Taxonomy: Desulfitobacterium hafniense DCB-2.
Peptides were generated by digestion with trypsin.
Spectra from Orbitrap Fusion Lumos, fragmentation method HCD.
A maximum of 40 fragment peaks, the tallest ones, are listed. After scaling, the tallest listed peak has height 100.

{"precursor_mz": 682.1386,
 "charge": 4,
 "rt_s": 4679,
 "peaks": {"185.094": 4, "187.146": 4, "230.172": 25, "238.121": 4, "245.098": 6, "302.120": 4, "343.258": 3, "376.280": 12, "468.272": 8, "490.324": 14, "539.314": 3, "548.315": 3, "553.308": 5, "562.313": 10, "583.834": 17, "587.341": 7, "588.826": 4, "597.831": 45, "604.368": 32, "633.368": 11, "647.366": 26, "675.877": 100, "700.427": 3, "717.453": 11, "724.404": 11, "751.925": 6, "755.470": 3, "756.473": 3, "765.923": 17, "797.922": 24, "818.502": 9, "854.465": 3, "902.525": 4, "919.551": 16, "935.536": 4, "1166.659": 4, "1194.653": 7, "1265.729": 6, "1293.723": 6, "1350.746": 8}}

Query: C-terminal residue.
K (lysine).

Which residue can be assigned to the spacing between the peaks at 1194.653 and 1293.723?
Peak-to-peak difference 99.070; matches valine (V), residue mass 99.068.

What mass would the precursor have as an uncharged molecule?
M = (m/z − 1.00728) × 4 = 2724.525 Da.

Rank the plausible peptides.
[TMT6plex]-IHRPSDTSAVGPM[Oxidation]LVTTLNNK[TMT6plex]
Est. probability: 99%

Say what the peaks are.
internal PS 185.094 | intact tag 230.172 | internal PM[Oxidation] 245.098 | internal GPM[Oxidation] 302.120 | b1 343.258 | y1 376.280 | b6^2 468.272 | y2 490.324 | b8-H2O^2 553.308 | b8^2 562.313 | y3-NH3 587.341 | b9-H2O^2 588.826 | b9^2 597.831 | y3 604.368 | b10^2 647.366 | b11^2 675.877 | y4-NH3 700.427 | y4 717.453 | b12^2 724.404 | b13^2 797.922 | y5 818.502 | b14^2 854.465 | y6-NH3 902.525 | y6 919.551 | b6 935.536 | a9 1166.659 | b9 1194.653 | a10 1265.729 | b10 1293.723 | b11 1350.746

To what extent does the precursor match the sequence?
+9.3 ppm, based on a calculated m/z of 682.1322.